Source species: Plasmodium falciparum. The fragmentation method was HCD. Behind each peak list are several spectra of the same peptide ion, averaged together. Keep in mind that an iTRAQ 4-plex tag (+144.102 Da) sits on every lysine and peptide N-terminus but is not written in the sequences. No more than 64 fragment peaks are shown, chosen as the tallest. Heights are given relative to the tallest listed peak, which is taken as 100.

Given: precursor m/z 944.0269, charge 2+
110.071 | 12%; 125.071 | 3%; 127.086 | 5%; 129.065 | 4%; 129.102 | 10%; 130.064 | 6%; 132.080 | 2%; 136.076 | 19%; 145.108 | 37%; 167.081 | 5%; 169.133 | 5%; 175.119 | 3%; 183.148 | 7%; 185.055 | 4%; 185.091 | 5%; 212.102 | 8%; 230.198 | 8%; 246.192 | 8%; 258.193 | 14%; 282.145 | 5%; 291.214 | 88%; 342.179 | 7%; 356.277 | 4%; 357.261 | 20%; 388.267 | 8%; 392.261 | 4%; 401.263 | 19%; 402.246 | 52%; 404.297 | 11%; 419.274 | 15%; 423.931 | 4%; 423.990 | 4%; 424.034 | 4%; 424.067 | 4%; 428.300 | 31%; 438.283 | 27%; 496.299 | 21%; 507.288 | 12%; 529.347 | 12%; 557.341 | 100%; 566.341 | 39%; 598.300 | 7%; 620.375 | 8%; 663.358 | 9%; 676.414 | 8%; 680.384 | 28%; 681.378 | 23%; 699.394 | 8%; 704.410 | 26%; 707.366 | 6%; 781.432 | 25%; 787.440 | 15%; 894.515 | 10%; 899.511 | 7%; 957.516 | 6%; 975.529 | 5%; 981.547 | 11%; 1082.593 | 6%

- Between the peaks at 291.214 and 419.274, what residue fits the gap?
  Gap of 128.060 observed, consistent with residue mass 128.059 for glutamine (Q).

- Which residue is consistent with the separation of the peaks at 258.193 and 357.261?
  Gap of 99.068 observed, consistent with residue mass 99.068 for valine (V).

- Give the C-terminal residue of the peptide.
  Lysine (K).

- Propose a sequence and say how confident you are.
  #1 LVAEFTTSLTNFQK | 0.99

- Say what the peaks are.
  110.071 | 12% ?; 125.071 | 3% ?; 127.086 | 5% ?; 129.065 | 4% ?; 129.102 | 10% ?; 130.064 | 6% ?; 132.080 | 2% ?; 136.076 | 19% ?; 145.108 | 37% whole tag; 167.081 | 5% ?; 169.133 | 5% ?; 175.119 | 3% ?; 183.148 | 7% ?; 185.055 | 4% ?; 185.091 | 5% ?; 212.102 | 8% ?; 230.198 | 8% a1; 246.192 | 8% ?; 258.193 | 14% b1; 282.145 | 5% ?; 291.214 | 88% y1; 342.179 | 7% ?; 356.277 | 4% ?; 357.261 | 20% b2; 388.267 | 8% ?; 392.261 | 4% ?; 401.263 | 19% y2-H2O; 402.246 | 52% y2-NH3; 404.297 | 11% ?; 419.274 | 15% y2; 423.931 | 4% ?; 423.990 | 4% ?; 424.034 | 4% ?; 424.067 | 4% ?; 428.300 | 31% b3; 438.283 | 27% ?; 496.299 | 21% ?; 507.288 | 12% ?; 529.347 | 12% a4; 557.341 | 100% b4; 566.341 | 39% y3; 598.300 | 7% ?; 620.375 | 8% ?; 663.358 | 9% y4-NH3; 676.414 | 8% a5; 680.384 | 28% y4; 681.378 | 23% y4 13C; 699.394 | 8% ?; 704.410 | 26% b5; 707.366 | 6% ?; 781.432 | 25% y5; 787.440 | 15% b6-H2O; 894.515 | 10% y6; 899.511 | 7% ?; 957.516 | 6% ?; 975.529 | 5% b8-H2O; 981.547 | 11% y7; 1082.593 | 6% y8

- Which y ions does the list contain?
  y1, y2, y3, y4, y5, y6, y7 and y8.

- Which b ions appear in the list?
  b1, b2, b3, b4 and b5.